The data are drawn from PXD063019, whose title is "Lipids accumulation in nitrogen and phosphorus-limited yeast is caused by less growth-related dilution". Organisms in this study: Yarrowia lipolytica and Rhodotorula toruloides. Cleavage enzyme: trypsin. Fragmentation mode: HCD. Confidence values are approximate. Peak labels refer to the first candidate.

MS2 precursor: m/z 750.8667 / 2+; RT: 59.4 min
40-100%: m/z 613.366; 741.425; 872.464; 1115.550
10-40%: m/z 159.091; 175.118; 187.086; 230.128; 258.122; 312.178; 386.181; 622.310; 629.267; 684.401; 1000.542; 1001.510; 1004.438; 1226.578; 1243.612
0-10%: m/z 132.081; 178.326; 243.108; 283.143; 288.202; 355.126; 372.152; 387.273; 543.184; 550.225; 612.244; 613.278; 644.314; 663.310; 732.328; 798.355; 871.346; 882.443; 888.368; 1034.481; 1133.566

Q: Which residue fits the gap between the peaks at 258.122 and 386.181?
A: Measured gap 128.059 versus residue mass 128.059: a match to glutamine (Q).

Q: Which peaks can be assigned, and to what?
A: 159.091 imm. W, 175.118 y1, 230.128 a2, 243.108 int(QN), 258.122 b2, 288.202 y2, 372.152 int(QNE), 386.181 b3, 387.273 y3, 612.244 b5-NH3, 613.366 y5, 622.310 y11++, 629.267 b5, 684.401 y6, 741.425 y7, 871.346 b8-NH3, 872.464 y8, 888.368 b8, 1001.510 y9, 1115.550 y10, 1226.578 y11-NH3, 1243.612 y11

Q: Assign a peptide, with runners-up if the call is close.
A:
* AWQNEMGAPEVLR, probability 0.99

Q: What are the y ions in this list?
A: y1, y2, y3, y5, y6, y7, y8, y9, y10 and y11.

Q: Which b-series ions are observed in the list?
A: b2, b3, b5 and b8.